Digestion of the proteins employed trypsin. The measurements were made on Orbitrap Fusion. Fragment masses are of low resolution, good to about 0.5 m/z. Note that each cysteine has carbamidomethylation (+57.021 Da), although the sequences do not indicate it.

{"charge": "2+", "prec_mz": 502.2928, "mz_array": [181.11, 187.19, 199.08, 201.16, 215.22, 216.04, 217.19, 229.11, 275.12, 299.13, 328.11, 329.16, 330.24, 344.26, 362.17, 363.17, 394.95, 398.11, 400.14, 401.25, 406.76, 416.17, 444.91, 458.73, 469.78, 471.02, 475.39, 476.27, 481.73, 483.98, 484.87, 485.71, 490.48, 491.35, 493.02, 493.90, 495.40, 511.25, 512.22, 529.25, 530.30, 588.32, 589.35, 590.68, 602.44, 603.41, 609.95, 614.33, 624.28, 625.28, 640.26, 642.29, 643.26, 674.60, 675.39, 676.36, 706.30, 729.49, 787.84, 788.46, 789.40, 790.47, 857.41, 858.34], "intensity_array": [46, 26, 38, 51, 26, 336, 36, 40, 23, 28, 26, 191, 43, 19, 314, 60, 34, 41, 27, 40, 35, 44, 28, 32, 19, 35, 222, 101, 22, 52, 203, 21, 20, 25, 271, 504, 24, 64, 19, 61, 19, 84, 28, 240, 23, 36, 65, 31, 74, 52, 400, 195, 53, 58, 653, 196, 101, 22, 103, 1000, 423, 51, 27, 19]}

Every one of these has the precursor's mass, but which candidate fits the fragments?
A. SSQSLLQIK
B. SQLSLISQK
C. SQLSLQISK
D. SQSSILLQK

B
Matched b and y ions per candidate: 3 for A, 15 for B, 11 for C and 8 for D.

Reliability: 99%
Fragment annotation:
- b2-NH3+, 199.08
- b2+, 216.04
- y2+, 275.12
- b3+, 329.16
- y3+, 362.17
- y3+ M+1, 363.17
- b4-H2O+, 398.11
- b4+, 416.17
- y8++, 458.73
- y4+, 475.39
- precursor-H2O++, 493.02
- b5-H2O+, 511.25
- b5+, 529.25
- b5+ M+1, 530.30
- y5+, 588.32
- y5+ M+1, 589.35
- a6+, 614.33
- b6-H2O+, 624.28
- b6+, 642.29
- b6+ M+1, 643.26
- y6+, 675.39
- y6+ M+1, 676.36
- b7+, 729.49
- y7+, 788.46
- y7+ M+1, 789.40
- b8+, 857.41
- b8+ M+1, 858.34